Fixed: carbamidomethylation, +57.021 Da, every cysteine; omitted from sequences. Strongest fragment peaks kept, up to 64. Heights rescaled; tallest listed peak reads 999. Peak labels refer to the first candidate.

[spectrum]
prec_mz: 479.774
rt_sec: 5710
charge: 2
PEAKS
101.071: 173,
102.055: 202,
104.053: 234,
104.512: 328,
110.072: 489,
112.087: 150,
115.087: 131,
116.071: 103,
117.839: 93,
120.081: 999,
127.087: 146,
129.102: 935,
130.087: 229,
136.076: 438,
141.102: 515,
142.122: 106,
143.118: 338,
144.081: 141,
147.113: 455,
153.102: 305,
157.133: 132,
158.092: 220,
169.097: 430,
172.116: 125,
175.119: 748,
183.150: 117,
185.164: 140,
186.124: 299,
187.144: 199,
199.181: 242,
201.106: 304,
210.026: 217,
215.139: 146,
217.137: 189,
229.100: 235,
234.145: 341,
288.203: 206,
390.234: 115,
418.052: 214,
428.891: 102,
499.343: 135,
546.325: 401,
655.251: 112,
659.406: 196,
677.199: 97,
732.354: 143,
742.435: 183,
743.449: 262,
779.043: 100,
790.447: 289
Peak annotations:
129.102  y(1)-H2O
141.102  a(2)
147.113  y(1)
169.097  b(2)
546.325  y(6)
234.145  y(2)
790.447  y(8)
104.053  Imm-M
130.087  y(1)-NH3
659.406  y(7)
390.234  y(4)
Ranked matches: {"APMIGVGVSK": 0.99}
Chemical formula: C42H75N11O12S
Monoisotopic mass: 957.5317 Da
Cleavages seen: 6 of 9
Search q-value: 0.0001
Source protein: NMT1/THI5-like protein (L490_1216, A0ABR4R9L3)
Location: 115-124

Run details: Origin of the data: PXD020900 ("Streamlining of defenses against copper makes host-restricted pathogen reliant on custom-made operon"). The analysed material came from Bordetella bronchiseptica. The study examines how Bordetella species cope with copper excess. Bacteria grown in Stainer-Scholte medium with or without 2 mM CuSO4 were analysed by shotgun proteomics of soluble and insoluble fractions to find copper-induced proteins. Sample details: material: cells; medium: Stainer-Scholte medium. Proteolytic enzyme: trypsin. MS instrument: Q Exactive.